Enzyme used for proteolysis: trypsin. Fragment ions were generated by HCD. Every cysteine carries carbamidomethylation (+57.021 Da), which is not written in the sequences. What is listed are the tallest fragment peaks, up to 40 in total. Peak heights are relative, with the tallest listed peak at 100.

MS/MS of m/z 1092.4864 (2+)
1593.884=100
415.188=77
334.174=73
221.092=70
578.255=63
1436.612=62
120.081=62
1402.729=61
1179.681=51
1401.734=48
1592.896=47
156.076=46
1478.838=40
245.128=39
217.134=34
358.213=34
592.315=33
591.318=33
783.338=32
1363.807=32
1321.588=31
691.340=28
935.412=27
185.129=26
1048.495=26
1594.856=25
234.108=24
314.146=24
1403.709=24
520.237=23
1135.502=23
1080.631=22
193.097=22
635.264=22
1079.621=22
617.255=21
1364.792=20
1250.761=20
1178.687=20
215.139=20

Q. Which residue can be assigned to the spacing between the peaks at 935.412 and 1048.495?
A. The residue matching the gap of 113.083 is leucine or isoleucine (L/I), residue mass 113.084.

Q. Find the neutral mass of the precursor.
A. The value is 2182.958 Da, the product of (m/z − 1.00728) and 2.

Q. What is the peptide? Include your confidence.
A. GYLADDIDADSLEDIYTSAH 0.99

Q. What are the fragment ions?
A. 156.076 y1 | 185.129 internal-LA | 193.097 a2 | 221.092 b2 | 314.146 y3 | 334.174 b3 | 415.188 y4 | 520.237 b5 | 578.255 y5 | 617.255 b6-H2O | 635.264 b6 | 691.340 y6 | 935.412 y8 | 1048.495 y9 | 1321.588 y12 | 1436.612 y13

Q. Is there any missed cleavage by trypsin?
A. No site was missed.

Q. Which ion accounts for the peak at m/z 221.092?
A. Ion: b2. m/z: 221.092. Corresponds to the first 2 residues (GY), charge 1+.

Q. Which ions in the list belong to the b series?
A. b2, b3, b5 and b6.

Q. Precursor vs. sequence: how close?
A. The computed m/z is 1092.4844; the error is therefore +1.8 ppm.